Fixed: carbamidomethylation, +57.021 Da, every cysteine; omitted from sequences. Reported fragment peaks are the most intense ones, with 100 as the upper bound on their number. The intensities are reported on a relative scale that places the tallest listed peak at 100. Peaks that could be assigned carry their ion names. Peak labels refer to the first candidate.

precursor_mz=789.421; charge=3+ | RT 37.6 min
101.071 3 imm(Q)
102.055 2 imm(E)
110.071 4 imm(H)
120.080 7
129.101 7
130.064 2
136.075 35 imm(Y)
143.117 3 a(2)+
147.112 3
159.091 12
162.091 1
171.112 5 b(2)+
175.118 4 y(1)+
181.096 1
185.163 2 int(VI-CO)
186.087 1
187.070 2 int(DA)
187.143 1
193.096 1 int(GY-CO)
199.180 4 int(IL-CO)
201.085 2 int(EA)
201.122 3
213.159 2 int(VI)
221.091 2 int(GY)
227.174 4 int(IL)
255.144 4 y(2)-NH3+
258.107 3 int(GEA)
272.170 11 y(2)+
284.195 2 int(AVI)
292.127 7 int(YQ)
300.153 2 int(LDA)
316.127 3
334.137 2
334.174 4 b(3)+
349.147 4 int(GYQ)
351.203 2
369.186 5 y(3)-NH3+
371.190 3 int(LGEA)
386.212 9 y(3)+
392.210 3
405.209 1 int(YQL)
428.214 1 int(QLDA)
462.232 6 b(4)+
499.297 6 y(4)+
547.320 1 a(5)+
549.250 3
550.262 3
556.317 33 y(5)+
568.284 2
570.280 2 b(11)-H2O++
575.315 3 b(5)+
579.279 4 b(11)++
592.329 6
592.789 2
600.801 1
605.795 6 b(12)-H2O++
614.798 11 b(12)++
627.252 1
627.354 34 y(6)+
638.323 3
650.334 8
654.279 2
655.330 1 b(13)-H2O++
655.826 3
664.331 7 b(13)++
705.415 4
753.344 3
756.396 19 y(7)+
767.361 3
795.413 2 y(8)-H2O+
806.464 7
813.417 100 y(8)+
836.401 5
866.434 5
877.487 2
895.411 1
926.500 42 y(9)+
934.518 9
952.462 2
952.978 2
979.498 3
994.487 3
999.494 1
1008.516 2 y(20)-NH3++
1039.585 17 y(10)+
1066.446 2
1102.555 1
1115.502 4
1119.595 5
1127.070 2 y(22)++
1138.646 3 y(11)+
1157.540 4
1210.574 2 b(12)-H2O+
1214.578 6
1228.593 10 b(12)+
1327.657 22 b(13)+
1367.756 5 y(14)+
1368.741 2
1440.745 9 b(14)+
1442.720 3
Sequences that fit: {"LGYQLDATHGTAVILGEAGINPR": "99%"}
Calculated mass: 2365.2390 Da
Intensity explained: 75%
Bonds covered: 18 of 22
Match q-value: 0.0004
From protein: Carbamoyl phosphate synthase large chain (carB, Q9KPH9)
Position in protein: 966-988
Protein's organism: Vibrio cholerae

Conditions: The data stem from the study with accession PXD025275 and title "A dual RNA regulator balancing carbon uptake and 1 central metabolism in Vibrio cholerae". The sample was sourced from Vibrio cholerae O1 biovar El Tor str. N16961. Co-immunoprecipitation proteomics to identify proteins binding the small protein VcdP in Vibrio cholerae. Wild-type cells carrying an empty vector control or a SPA-tagged VcdP over-expression plasmid were pulled down with anti-FLAG antibody, in three replicates each. Experimental condition: material: cell lysate immunoprecipitate; genotype: wild type with empty vector control; treatment: anti-FLAG pull-down; medium: LB; time: mid-log phase. Protease for the digest: trypsin. Note that the data were acquired on Q Exactive Plus with HCD fragmentation.